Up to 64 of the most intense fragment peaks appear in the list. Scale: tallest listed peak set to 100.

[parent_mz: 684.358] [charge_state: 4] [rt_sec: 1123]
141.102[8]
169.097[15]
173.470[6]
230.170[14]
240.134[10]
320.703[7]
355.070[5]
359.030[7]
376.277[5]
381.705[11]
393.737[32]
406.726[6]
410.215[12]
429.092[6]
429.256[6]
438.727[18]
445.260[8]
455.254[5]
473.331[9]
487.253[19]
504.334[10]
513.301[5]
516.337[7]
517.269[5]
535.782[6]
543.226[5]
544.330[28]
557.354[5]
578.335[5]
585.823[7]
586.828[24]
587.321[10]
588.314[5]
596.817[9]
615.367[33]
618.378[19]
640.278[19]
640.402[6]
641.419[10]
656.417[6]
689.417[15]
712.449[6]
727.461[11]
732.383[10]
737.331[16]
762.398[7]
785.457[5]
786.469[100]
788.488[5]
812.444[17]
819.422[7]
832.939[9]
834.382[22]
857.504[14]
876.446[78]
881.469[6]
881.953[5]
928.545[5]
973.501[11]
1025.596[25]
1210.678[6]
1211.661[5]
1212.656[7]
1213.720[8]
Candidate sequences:
* (+229.16)-GSAVAM(+15.99)GGPPPPQAMDPAAPANK(+229.16)Q, very high
Modified residues: a TMT 6/10/11-plex tag on the N-terminus, oxidation on M6 and a TMT 6/10/11-plex tag on K23 | Bonds covered: 15 of 23 | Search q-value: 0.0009 | Measured neutral mass: 2733.403 Da
Labelled peaks: 141.102 -> internal-PA-CO, 169.097 -> internal-PA, 230.170 -> tag ion, 240.134 -> internal-PAA, 393.737 -> y(5)++, 429.256 -> y(6)++, 445.260 -> b(3), 504.334 -> y(2), 513.301 -> y(8)++, 516.337 -> a(4), 543.226 -> internal-PQAMD, 544.330 -> b(4), 588.314 -> internal-PPPPQA, 615.367 -> b(5), 618.378 -> y(3), 640.278 -> internal-PPQAMD, 640.402 -> internal-PANK(+229.16), 689.417 -> y(4), 762.398 -> b(6), 786.469 -> y(5), 812.444 -> b(8)-CH4SO, 819.422 -> b(7), 832.939 -> y(14)++, 857.504 -> y(6), 876.446 -> b(8), 881.469 -> y(15)++, 928.545 -> y(7), 973.501 -> b(9), 1025.596 -> y(8)

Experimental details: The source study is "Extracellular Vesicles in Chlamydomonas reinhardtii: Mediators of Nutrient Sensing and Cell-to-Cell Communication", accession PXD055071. Sampled organism(s): Chlamydomonas reinhardtii. The study examines extracellular vesicles released by the green microalga Chlamydomonas reinhardtii at different growth stages and under nitrogen depletion. EV proteomes were compared across logarithmic growth, nitrogen depletion and plateau (stationary) stage cultures, each in triplicate. Sample conditions: material: extracellular vesicles from culture medium. Digestion enzyme: trypsin. The peptide ions were fragmented by HCD; the mass spectrometer was Orbitrap Fusion.